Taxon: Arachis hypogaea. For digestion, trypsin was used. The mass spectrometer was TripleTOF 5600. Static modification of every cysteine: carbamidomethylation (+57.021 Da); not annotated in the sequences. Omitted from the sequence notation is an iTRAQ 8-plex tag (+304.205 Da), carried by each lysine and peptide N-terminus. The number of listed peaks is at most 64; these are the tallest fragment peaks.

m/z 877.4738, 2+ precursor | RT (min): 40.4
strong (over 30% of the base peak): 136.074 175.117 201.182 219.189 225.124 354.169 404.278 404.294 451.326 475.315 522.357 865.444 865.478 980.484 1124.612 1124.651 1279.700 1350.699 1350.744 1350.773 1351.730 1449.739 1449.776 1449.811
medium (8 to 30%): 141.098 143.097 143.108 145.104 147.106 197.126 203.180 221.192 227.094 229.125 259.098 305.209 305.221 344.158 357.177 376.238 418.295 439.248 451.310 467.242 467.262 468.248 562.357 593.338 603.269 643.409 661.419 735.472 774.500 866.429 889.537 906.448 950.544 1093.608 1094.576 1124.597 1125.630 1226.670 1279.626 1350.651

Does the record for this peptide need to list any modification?
None.

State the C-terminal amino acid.
Arginine [R].

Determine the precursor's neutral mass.
It is 1752.933 Da, since (m/z − 1.00728) × 2 gives that value.

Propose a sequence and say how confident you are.
VASVIDSANALSFR
Match confidence: confident

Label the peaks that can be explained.
175.117: y1
305.209: intact tag
344.158: internal-SANA
404.278: b1
475.315: b2
562.357: b3
593.338: y5
643.409: b4-H2O
661.419: b4
774.500: b5
865.444: y8
889.537: b6
980.484: y9
1350.699: y13